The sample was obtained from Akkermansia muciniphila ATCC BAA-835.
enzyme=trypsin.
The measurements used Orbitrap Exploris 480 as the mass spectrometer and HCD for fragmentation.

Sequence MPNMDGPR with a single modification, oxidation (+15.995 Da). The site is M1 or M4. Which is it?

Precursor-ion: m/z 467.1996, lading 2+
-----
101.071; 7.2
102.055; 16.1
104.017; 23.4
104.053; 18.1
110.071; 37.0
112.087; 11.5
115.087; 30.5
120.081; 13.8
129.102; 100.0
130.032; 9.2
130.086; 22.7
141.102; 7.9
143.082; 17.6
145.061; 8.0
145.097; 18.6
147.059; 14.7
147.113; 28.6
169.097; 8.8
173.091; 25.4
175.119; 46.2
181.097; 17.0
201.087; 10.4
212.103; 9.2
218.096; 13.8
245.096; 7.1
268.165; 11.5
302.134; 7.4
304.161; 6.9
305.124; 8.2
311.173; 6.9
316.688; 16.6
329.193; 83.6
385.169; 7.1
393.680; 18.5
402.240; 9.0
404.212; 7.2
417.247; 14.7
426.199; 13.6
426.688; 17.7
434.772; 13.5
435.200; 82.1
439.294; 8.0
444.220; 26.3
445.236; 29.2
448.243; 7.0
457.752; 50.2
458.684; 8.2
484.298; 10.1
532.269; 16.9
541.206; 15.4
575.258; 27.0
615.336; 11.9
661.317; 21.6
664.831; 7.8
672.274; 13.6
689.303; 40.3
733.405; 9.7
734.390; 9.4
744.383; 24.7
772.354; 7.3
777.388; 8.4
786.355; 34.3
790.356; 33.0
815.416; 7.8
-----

The modification sits at M1, so the peptide is M[Oxidation]PNMDGPR. On the basis of y5 at 575.258, y6 at 689.303 and y7 at 786.355, the site that fits is M1, not M4.

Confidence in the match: 0.99
Annotated peaks: immonium M (104.05); immonium R-17 (112.09); y1 (175.12); b2-64 (181.10); b2 (245.10); y3 (329.19); y7-17^2+ (385.17); y7^2+ (393.68); precursor-64^2+ (435.20); y4 (444.22); precursor-17^2+ (458.68); b5-64 (541.21); y5 (575.26); y6-17 (672.27); y6 (689.30); y7 (786.36)